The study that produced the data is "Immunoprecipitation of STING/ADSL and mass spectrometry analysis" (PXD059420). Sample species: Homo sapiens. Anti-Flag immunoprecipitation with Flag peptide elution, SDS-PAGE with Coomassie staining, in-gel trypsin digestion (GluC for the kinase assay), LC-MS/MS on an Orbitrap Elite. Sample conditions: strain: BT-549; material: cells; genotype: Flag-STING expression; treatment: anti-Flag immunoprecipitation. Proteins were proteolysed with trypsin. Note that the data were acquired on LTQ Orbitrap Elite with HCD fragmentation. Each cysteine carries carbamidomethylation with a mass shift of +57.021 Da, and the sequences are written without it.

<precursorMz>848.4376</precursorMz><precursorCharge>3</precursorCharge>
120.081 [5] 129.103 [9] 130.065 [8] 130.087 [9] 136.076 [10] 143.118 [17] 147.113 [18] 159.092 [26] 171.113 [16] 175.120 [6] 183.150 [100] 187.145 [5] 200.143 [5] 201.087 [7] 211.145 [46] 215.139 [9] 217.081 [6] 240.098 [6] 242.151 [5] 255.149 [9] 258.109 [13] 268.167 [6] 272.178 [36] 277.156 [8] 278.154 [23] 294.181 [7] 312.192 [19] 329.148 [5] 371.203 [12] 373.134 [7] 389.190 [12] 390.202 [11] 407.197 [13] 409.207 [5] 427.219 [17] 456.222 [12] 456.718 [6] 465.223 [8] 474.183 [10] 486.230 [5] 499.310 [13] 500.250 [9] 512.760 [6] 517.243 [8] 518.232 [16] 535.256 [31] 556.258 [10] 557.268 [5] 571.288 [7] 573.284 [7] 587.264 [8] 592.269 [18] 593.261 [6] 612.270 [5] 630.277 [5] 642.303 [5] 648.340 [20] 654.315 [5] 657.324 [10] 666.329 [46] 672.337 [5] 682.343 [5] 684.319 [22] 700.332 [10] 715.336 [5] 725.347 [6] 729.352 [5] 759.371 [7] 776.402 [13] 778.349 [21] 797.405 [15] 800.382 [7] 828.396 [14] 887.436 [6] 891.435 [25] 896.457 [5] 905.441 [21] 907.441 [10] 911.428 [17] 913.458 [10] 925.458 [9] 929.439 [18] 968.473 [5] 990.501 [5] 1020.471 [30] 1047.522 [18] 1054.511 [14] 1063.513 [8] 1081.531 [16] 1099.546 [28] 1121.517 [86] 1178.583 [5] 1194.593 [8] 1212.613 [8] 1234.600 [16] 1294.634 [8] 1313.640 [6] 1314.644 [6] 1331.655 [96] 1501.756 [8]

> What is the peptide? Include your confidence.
{"WLAEAEQTLGLPITDEQIQEMK": 0.90}

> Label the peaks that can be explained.
183.150,LP-28 internal
1331.655,y11
1121.517,y9
211.145,LP internal
666.329,y11^2
272.178,a2
535.256,y4
1020.471,y8
1099.546,b10
159.092,Imm-W
278.154,y2
684.319,PITDEQ internal
905.441,y7
648.340,y5
312.192,PIT internal
147.113,y1
929.439,b8
143.118,LG-28 internal
911.428,b8-18
427.219,PITD internal
518.232,y4-17
1234.600,y10
1081.531,b10-18
171.113,LG internal
828.396,b7
407.197,y3
258.109,EQ internal
776.402,y6
389.190,y3-18
657.324,y11-18^2
474.183,TDEQ internal
700.332,b6
500.250,b4
129.103,y1-18
215.139,TL internal
130.087,y1-17
517.243,y4-18
1501.756,y13
373.134,DEQ internal
201.087,AE internal
759.371,y6-17
571.288,b5
294.181,PIT-18 internal
217.081,TD internal
1314.644,y11-18 13C
240.098,EQ-18 internal
268.167,GLP internal
887.436,y7-18
1313.640,y11-18
187.145,TL-28 internal
242.151,QI internal
672.337,a6
329.148,AEQ internal

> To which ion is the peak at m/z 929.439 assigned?
The peak at m/z 929.439 is b8: the first 8 residues (WLAEAEQT), charge 1+.

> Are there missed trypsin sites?
Zero missed sites.

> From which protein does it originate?
Adenylosuccinate lyase (ADSL, P30566), residues 45 to 66.